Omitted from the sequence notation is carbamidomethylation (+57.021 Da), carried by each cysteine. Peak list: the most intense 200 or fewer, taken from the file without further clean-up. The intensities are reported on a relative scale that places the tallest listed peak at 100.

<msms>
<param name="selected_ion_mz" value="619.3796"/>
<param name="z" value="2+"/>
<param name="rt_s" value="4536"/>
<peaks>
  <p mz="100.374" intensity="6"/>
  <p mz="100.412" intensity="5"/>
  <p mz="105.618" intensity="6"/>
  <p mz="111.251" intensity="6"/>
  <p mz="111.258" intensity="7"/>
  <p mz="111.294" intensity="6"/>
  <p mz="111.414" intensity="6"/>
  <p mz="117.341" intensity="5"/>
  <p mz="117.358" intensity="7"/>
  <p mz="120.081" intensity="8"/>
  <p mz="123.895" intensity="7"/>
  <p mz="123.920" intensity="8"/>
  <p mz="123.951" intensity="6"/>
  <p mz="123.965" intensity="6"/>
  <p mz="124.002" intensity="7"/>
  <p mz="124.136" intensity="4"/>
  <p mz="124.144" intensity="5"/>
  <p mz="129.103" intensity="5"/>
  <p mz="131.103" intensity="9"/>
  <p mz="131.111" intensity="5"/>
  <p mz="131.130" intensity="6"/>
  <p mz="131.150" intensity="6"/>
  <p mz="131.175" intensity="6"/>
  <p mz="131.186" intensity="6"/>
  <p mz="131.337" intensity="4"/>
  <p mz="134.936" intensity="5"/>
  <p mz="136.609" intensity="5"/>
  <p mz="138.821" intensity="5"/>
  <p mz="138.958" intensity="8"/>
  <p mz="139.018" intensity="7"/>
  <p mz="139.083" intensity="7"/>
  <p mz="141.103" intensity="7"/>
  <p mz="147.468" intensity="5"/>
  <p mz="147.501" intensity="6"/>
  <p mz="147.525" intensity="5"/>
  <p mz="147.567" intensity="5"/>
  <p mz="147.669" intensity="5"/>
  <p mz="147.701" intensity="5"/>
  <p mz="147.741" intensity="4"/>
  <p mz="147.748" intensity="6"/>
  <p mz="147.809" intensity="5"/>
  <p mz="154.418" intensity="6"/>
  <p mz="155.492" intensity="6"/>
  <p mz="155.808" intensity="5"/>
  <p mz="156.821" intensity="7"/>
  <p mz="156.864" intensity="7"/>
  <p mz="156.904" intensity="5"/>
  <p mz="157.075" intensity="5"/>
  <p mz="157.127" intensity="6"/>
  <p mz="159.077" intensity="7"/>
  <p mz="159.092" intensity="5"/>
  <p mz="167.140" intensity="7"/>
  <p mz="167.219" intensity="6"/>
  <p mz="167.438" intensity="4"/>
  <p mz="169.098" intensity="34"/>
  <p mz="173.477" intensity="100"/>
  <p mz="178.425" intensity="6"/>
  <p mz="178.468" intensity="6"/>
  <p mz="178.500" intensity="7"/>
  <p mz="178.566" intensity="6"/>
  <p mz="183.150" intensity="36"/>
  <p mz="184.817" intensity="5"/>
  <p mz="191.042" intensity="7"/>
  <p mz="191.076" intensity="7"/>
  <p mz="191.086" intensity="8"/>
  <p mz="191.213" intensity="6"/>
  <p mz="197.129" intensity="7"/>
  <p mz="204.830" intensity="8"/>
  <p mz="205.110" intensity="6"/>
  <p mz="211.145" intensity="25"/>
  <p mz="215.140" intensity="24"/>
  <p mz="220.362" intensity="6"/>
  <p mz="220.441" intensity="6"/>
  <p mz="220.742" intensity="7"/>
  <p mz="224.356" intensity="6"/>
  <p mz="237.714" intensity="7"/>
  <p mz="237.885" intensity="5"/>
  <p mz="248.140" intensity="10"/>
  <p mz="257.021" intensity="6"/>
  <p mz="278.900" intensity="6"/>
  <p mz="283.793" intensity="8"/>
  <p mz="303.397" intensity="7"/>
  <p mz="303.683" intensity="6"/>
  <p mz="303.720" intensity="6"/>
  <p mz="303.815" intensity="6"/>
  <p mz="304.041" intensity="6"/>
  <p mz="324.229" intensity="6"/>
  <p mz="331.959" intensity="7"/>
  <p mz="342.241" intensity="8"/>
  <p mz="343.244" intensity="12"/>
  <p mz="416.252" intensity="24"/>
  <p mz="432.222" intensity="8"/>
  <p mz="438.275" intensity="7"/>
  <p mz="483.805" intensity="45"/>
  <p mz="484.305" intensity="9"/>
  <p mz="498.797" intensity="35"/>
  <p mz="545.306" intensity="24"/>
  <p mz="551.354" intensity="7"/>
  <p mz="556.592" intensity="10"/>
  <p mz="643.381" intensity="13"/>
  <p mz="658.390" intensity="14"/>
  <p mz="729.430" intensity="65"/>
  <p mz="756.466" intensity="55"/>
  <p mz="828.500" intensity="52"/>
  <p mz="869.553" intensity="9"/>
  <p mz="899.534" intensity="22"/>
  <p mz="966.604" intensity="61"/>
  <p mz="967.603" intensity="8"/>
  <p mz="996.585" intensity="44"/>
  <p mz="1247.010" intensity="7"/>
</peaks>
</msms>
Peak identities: 129.103 -> y1-H2O | 159.077 -> b2 | 416.252 -> y4 | 483.805 -> y9++ | 484.305 -> y9++ isotope | 643.381 -> y6 | 756.466 -> y7 | 869.553 -> y8 | 966.604 -> y9 | 967.603 -> y9 isotope
Putative IDs:
1. TGIPILNLPATK, confident
Molecular formula: C57H100N14O16
Calculated monoisotopic mass: 1236.7442 Da
Bond coverage: 6 of 11
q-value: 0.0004
Species: Nitratidesulfovibrio vulgaris
Neutral mass: 1236.745 Da
Order not fixed by the main ion series: T1-G2, N7-L8, P9-K12
Likely co-fragmented peptide: ELPAVAILQER (2+), giving 432.222 -> y3 | 545.306 -> y4 | 658.390 -> y5 | 729.430 -> y6 | 828.500 -> y7 | 899.534 -> y8 | 996.585 -> y9

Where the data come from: This sample is of Nitratidesulfovibrio vulgaris str. Hildenborough origin. Experimental condition: strain: Hildenborough DSM 644; material: whole cell pellet; treatment: no sulfamethoxazole; dose: 0 µM; medium: hydrogen, acetate, sulfate; time: day 31, late stationary phase; extract: tryptic digest of crude extract. Enzymatic digestion was performed using trypsin. Instrument: Orbitrap Fusion, HCD.